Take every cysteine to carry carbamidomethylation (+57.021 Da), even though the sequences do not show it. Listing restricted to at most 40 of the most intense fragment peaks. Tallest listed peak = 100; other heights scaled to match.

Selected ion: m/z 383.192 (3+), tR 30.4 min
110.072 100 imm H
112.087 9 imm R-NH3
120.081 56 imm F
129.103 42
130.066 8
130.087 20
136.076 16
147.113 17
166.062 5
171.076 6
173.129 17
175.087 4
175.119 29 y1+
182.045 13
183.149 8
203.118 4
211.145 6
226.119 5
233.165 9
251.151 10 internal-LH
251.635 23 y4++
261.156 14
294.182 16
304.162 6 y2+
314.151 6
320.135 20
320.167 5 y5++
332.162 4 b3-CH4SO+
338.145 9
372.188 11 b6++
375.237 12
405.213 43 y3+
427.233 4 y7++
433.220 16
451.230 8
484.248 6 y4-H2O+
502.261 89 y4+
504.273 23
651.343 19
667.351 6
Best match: M(+15.99)FTLHPTER (confidence 99%)
Modifications: oxidation on M1
Calculated mass: 1146.5492 Da
Bond coverage: 6 of 8
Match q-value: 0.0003
Protein: Uncharacterized protein (TPE_2503, S5ZX02)
Position in protein: 78-86
Residues whose order the peaks leave open: M1-F2, T3-L4

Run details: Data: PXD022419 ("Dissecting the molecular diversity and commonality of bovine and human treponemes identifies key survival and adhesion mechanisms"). Sample conditions: organism: Treponema pedis; material: cell pellet. For digestion, trypsin was used. Instrument for these spectra: Q Exactive.